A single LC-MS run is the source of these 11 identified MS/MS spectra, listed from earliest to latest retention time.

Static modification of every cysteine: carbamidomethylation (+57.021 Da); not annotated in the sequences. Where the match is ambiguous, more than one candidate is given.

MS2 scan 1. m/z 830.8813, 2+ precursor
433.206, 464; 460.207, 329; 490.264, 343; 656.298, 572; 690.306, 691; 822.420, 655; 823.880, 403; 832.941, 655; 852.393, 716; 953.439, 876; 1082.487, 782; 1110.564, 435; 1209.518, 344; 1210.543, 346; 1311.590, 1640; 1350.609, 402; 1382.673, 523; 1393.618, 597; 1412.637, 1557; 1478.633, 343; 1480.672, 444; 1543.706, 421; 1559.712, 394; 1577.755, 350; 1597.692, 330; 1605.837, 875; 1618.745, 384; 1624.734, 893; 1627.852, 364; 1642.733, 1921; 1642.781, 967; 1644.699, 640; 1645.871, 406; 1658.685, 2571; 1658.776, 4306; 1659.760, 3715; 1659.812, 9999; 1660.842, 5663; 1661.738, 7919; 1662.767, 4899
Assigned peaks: [(490.264, "y5"), (852.393, "y8"), (953.439, "y9"), (1082.487, "y10"), (1210.543, "y11"), (1311.590, "y12"), (656.298, "y12²⁺"), (1412.637, "y13"), (1559.712, "y14"), (433.206, "b4-H2O"), (690.306, "b6-H2O")]
Match: TFTTQETM(ox)TNANSAK (prob. 90%)
Formula: C67H109N19O28S; Precursor mass error: +4.2 ppm; Cleavages seen: 8 of 14; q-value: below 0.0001; Protein's organism: Chryseobacterium nematophagum; Precursor neutral mass: 1659.748 Da; Residues the ladder does not order: M8-N10, A11-K15

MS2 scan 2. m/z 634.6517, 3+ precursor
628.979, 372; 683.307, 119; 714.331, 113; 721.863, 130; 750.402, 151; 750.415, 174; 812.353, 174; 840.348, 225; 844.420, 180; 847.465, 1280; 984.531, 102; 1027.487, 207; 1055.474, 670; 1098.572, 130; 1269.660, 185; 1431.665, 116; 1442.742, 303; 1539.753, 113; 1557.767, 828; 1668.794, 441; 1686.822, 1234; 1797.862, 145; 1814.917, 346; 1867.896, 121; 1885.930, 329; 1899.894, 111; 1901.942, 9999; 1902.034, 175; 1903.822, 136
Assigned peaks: [(750.415, "y6"), (847.465, "y7"), (984.531, "y8"), (1098.572, "y9"), (1442.742, "y12"), (721.863, "y12²⁺"), (1557.767, "y13"), (1686.822, "y14"), (1814.917, "y15"), (1055.474, "b9"), (1539.753, "y13-H2O"), (1668.794, "y14-H2O"), (1797.862, "y15-NH3"), (1027.487, "a9"), (628.979, "prec-NH3³⁺"), (1901.942, "prec")]
Match: SKEDSKENHPDAIIYR (prob. 99%)
Formula: C81H128N24O29; Precursor mass error: +2.8 ppm; Cleavages seen: 8 of 15; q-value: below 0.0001; Protein's organism: Chryseobacterium nematophagum; Precursor neutral mass: 1900.933 Da; Residues the ladder does not order: S5-E7, D11-R16

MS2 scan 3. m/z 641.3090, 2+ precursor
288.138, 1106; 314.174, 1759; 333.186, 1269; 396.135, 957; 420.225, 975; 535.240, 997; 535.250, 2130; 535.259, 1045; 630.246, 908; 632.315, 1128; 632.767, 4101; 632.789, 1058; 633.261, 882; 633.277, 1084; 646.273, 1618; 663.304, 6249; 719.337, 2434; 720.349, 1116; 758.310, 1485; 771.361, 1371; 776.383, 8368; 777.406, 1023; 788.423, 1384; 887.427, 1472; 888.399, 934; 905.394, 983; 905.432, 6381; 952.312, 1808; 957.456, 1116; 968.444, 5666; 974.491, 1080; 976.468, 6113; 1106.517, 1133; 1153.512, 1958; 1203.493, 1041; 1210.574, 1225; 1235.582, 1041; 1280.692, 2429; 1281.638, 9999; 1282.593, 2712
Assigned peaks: [(333.186, "y3"), (420.225, "y4"), (535.250, "y5"), (663.304, "y6"), (776.383, "y7"), (905.432, "y8"), (976.468, "y9"), (1210.574, "y11"), (646.273, "y6-NH3"), (887.427, "y8-H2O"), (888.399, "y8-NH3"), (1106.517, "y10-NH3"), (288.138, "b3-H2O"), (632.789, "prec-NH3²⁺")]
Match: ASFAELQDSTGR (prob. 99%)
Formula: C53H84N16O21; Precursor mass error: +2.9 ppm; Cleavages seen: 8 of 11; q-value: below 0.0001; Protein's organism: Chryseobacterium nematophagum; Precursor neutral mass: 1280.603 Da; Residues the ladder does not order: S2-F3, T10-R12

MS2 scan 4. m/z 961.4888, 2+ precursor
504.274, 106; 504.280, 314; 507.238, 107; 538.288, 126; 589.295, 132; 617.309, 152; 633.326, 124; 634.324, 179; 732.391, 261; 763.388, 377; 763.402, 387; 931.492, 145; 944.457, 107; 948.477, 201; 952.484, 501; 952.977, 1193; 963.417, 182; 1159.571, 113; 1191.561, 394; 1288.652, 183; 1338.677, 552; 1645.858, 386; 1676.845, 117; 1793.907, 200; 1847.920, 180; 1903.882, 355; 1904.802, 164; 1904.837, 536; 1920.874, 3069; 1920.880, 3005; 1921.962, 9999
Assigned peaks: [(538.288, "y4"), (763.402, "y6"), (948.477, "y8"), (1645.858, "y14"), (504.280, "b4"), (633.326, "b5"), (732.391, "b6"), (1159.571, "b10"), (952.484, "prec-H2O²⁺"), (952.977, "prec-NH3²⁺"), (1921.962, "prec")]
Match: EFKVEVNQGQPQVEYK (prob. 90%)
Formula: C86H132N22O28; Precursor mass error: +2.6 ppm; Cleavages seen: 7 of 15; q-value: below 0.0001; Protein's organism: Chryseobacterium nematophagum; Precursor neutral mass: 1920.963 Da; Residues the ladder does not order: E1-F2, K3-V4, N7-Q8, G9-Q10, P11-Q12, V13-K16

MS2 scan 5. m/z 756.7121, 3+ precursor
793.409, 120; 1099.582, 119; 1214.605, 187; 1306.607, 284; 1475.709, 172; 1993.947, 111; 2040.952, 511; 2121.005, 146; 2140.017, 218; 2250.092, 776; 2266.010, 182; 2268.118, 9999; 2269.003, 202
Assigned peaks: [(793.409, "y8"), (1306.607, "y13"), (2040.952, "y19"), (2140.017, "y20"), (1099.582, "b9"), (1214.605, "b10"), (1475.709, "b13"), (1993.947, "b19"), (2268.118, "prec")]
Match: KVTMQNLFHDGGFSSSGVTQK (prob. 90%)
Formula: C98H154N28O32S; Precursor mass error: +6.2 ppm; Cleavages seen: 7 of 20; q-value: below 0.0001; Protein's organism: Chryseobacterium nematophagum; Precursor neutral mass: 2267.114 Da; Residues the ladder does not order: T3-F8, G11-F13, S14-T19, Q20-K21

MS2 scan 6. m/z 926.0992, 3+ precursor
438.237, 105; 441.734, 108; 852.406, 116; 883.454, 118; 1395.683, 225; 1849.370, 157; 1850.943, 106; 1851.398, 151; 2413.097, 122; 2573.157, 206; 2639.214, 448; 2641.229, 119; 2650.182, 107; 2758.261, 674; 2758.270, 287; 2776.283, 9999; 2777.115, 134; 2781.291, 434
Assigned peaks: [(438.237, "y4"), (441.734, "y8²⁺"), (1395.683, "y13"), (2639.214, "y24"), (852.406, "b7"), (2573.157, "b23"), (2776.283, "prec")]
Match: HNLQMIDALDDDGNLNDHGLHYAGK (prob. 90%)
Formula: C117H178N36O41S; Precursor mass error: +3.1 ppm; Cleavages seen: 6 of 24; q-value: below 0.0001; Protein's organism: Chryseobacterium nematophagum; Precursor neutral mass: 2775.276 Da; Residues the ladder does not order: N2-D7, A8-D12, G13-D17, H18-H21, Y22-A23, G24-K25

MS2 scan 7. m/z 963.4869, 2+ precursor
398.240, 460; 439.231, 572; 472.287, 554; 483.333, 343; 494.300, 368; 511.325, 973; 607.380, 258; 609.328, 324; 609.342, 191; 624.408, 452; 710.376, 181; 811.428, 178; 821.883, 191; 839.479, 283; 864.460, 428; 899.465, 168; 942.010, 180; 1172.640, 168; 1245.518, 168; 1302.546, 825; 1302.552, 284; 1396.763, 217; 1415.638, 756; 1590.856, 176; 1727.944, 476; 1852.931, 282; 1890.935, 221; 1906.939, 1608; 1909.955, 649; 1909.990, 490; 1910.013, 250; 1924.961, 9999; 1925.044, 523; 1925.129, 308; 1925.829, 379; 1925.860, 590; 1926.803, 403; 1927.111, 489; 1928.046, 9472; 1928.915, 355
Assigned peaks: [(609.342, "y5"), (710.376, "y6"), (811.428, "y7"), (1245.518, "y11"), (1302.552, "y12"), (1415.638, "y13"), (821.883, "y15²⁺"), (398.240, "b4"), (511.325, "b5"), (624.408, "b6"), (494.300, "b5-NH3"), (607.380, "b6-NH3")]
Match: GLINIIGGCCGTTPDHIK (prob. 90%)
Formula: C81H136N24O26S2; Precursor mass error: +4.8 ppm; Cleavages seen: 8 of 17; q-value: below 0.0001; Precursor neutral mass: 1924.959 Da; Residues the ladder does not order: G1-I3, G8-G11, P14-K18

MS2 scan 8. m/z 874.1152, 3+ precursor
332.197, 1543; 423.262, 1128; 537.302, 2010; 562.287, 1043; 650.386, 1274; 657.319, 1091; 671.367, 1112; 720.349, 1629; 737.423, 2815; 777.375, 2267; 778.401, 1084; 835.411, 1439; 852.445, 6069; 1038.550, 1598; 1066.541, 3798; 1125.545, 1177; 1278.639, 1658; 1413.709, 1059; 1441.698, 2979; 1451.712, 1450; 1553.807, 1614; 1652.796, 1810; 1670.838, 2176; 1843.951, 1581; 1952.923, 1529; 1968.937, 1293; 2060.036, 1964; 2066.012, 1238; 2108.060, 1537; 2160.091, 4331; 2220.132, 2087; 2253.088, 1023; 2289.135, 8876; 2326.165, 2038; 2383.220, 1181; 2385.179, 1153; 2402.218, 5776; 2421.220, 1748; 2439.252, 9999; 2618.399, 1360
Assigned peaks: [(423.262, "y3"), (537.302, "y4"), (650.386, "y5"), (737.423, "y6"), (852.445, "y7"), (1066.541, "y9"), (1843.951, "y15"), (2160.091, "y18"), (2289.135, "y19"), (2402.218, "y20"), (332.197, "b3"), (562.287, "b5"), (777.375, "b7"), (1278.639, "b11"), (1441.698, "b12"), (835.411, "b14²⁺"), (2326.165, "b20"), (2439.252, "b21"), (2385.179, "y20-NH3"), (1652.796, "b14-NH3"), (1952.923, "b17-H2O"), (2066.012, "b18-H2O"), (2421.220, "b21-H2O"), (1413.709, "a12")]
Match: AFIETNTPKFEYLDVDSINKLY (prob. 99%)
Formula: C122H182N26O38; Precursor mass error: +4.9 ppm; Cleavages seen: 16 of 21; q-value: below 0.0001; Protein's organism: Chryseobacterium nematophagum; Precursor neutral mass: 2619.324 Da; Residues the ladder does not order: A1-F2, N6-T7, P8-E11

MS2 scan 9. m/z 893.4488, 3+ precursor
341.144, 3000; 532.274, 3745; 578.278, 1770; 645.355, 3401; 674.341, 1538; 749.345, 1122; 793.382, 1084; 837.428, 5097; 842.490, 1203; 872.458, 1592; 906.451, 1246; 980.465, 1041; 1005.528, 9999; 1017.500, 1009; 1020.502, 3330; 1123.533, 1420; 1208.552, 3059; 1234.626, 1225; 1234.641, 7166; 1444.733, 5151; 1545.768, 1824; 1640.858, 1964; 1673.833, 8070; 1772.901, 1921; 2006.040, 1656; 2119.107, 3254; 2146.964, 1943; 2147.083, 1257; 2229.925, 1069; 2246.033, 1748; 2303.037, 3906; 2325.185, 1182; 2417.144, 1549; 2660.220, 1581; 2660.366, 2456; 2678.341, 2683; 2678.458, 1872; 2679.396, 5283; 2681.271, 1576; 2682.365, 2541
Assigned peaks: [(532.274, "y4"), (645.355, "y5"), (1020.502, "y8"), (1234.641, "y10"), (1673.833, "y14"), (837.428, "y14²⁺"), (1772.901, "y15"), (793.382, "b7"), (906.451, "b8"), (1005.528, "b9"), (1444.733, "b13"), (1545.768, "b14"), (1017.500, "b18²⁺"), (2147.083, "b19"), (1640.858, "b15-H2O"), (2119.107, "a19"), (2678.341, "prec"), (341.144, "int PDQ")]
Match: SYIDKGELVPDQVTIDM(ox)LIDEIR (prob. 90%)
Formula: C117H192N28O41S; Precursor mass error: -10.3 ppm; Cleavages seen: 8 of 22; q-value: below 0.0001; Protein's organism: Chryseobacterium nematophagum; Precursor neutral mass: 2677.325 Da; Residues the ladder does not order: S1-E7, P10-V13, D16-L18, D20-R23

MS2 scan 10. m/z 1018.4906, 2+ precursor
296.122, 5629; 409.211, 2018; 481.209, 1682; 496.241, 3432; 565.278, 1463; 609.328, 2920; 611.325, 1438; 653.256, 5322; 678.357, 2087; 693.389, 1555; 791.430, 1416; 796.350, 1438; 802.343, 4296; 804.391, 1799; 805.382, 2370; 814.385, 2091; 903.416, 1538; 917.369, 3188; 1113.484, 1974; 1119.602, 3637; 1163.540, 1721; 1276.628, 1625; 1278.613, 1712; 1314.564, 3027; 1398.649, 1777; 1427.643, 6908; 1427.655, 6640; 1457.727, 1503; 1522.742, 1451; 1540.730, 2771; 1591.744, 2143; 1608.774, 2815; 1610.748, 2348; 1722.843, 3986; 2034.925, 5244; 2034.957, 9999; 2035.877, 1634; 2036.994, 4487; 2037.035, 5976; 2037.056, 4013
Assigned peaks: [(296.122, "y2"), (409.211, "y3"), (496.241, "y4"), (609.328, "y5"), (1119.602, "y10"), (802.343, "b6"), (917.369, "b7"), (1113.484, "b9"), (1314.564, "b11"), (1427.643, "b12"), (1540.730, "b13"), (1522.742, "b13-H2O"), (1610.748, "b14-NH3"), (1722.843, "b15-H2O"), (653.256, "int PYNYD")]
Match: TYPYNYDPVSNILSIYN (prob. 99%)
Formula: C95H134N20O30; Precursor mass error: +4.5 ppm; Cleavages seen: 8 of 16; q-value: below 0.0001; Precursor neutral mass: 2034.967 Da; Residues the ladder does not order: T1-Y6, P8-V9, S10-N11, Y16-N17

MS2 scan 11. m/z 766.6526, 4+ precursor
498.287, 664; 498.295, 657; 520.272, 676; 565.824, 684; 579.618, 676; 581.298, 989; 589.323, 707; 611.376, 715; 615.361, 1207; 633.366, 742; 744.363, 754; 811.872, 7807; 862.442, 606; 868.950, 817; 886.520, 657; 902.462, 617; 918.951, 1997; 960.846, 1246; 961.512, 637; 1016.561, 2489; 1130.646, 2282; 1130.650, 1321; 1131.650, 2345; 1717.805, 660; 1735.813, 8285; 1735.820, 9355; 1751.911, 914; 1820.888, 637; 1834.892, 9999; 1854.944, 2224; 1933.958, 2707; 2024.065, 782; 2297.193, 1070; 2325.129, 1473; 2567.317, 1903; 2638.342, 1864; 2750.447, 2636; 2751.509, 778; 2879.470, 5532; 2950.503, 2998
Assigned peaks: [(581.298, "y5"), (744.363, "y6"), (811.872, "y13²⁺"), (1735.820, "y14"), (1834.892, "y15"), (1933.958, "y16"), (2325.129, "y19"), (2750.447, "y23"), (2879.470, "y24"), (2950.503, "y25"), (498.295, "b5"), (611.376, "b6"), (1130.646, "b10"), (565.824, "b10²⁺"), (615.361, "b11²⁺"), (1717.805, "y14-H2O"), (1131.650, "b10 isotope")]
Match: LAEIALKYDIVVISDEVYREYVYDGK (prob. 90%)
Formula: C142H219N31O44; Precursor mass error: -1.3 ppm; Cleavages seen: 12 of 25; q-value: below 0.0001; Precursor neutral mass: 3062.581 Da; Residues the ladder does not order: I4-A5, Y8-I10, S14-E20, V22-K26

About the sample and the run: Organism(s): Chryseobacterium nematophagum. Sample details: material: culture supernatant (secreted proteins); time: overnight culture; extract: TCA precipitation. Peptides were generated by digestion with trypsin. The experiment used timsTOF HT as its mass spectrometer.